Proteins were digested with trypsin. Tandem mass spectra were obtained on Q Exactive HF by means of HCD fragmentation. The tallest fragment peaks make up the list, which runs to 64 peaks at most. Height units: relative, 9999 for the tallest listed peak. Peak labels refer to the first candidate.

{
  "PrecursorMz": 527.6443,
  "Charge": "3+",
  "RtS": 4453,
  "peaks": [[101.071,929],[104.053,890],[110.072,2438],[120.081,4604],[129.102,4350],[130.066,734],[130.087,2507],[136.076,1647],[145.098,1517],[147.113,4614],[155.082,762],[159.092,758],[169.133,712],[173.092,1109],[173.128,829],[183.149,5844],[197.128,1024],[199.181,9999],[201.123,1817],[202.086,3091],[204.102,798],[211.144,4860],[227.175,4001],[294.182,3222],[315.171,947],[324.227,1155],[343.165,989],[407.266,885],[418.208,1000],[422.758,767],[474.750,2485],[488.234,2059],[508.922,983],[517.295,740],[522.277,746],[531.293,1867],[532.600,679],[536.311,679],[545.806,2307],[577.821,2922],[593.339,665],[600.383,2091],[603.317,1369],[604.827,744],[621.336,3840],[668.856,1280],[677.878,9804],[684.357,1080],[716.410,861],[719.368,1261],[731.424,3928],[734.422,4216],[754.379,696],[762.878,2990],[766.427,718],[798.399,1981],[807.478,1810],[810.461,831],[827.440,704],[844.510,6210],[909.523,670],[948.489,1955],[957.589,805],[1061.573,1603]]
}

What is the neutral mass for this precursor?
Computed: 1579.911 Da. Method: (m/z − 1.00728) × 3.

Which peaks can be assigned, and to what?
147.113 -> y1; 294.182 -> y2; 407.266 -> y3; 536.311 -> y4; 577.821 -> y9++; 621.336 -> y10++; 677.878 -> y11++; 734.422 -> y12++; 227.175 -> b2; 129.102 -> y1-H2O; 130.087 -> y1-NH3; 199.181 -> a2; 522.277 -> int ERVH; 110.072 -> H immonium; 120.081 -> F immonium

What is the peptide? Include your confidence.
1. ILLSPERVHEIFK, 99%

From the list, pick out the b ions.
b2.

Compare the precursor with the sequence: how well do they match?
Theoretical m/z 527.6435; mass error +1.6 ppm.